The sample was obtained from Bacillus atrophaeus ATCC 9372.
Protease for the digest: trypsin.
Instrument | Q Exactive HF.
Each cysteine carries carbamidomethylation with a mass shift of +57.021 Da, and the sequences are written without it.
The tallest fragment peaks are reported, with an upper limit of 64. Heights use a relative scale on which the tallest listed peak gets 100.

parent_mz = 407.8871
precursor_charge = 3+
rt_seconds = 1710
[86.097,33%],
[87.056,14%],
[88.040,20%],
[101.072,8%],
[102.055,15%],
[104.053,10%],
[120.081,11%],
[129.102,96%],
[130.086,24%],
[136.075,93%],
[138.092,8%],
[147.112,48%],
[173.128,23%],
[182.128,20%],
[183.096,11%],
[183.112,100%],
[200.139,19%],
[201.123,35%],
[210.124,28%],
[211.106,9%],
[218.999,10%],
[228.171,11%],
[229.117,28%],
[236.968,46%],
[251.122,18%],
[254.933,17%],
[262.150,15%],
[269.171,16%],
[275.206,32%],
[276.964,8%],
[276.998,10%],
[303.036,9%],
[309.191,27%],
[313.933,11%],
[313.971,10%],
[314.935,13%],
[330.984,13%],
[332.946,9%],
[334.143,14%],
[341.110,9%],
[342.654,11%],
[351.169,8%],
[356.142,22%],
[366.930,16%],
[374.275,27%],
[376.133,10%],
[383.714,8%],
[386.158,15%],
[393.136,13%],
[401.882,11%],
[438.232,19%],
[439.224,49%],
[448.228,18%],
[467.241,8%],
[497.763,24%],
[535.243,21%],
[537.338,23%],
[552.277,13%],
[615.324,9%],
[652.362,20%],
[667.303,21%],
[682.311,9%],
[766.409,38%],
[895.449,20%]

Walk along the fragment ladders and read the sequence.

Neutral precursor mass: 1220.639 Da, from m/z 407.8871 at charge 3+.

The y ions, taken from the C-terminus, build up from water plus a proton (19.018):
y1 147.112: +128.094 = K
y2 275.206: +128.094 = K
y3 374.275: +99.069 = V
y4 537.338: +163.063 = Y
y5 652.362: +115.024 = D
y6 766.409: +114.047 = N
y7 895.449: +129.040 = E
Gap from the last y ion to MH+: 326.20 = a gap of unknown composition

These steps get as far as (326.20 Da)ENDYVKK, leaving the gaps open.

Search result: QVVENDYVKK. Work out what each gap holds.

QVV weighs 326.195, for the gap of 326.20.
Whole peptide: calculated 1220.640 Da, measured 1220.639.

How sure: very strong, 99%
Ions assigned:
m/z 87.056: N immonium
m/z 88.040: D immonium
m/z 101.072: a1+
m/z 102.055: E immonium
m/z 129.102: y1-H2O+
m/z 130.086: y1-NH3+
m/z 136.075: Y immonium
m/z 147.112: y1+
m/z 200.139: a2+
m/z 201.123: int VE-CO
m/z 210.124: b2-H2O+
m/z 211.106: b2-NH3+
m/z 228.171: int VK
m/z 229.117: int VE
m/z 269.171: y4++
m/z 275.206: y2+
m/z 309.191: b3-H2O+
m/z 374.275: y3+
m/z 401.882: precursor-H2O+++
m/z 438.232: b4-H2O+
m/z 448.228: y7++
m/z 497.763: y8++
m/z 537.338: y4+
m/z 552.277: b5-H2O+
m/z 652.362: y5+
m/z 667.303: b6-H2O+
m/z 766.409: y6+
m/z 895.449: y7+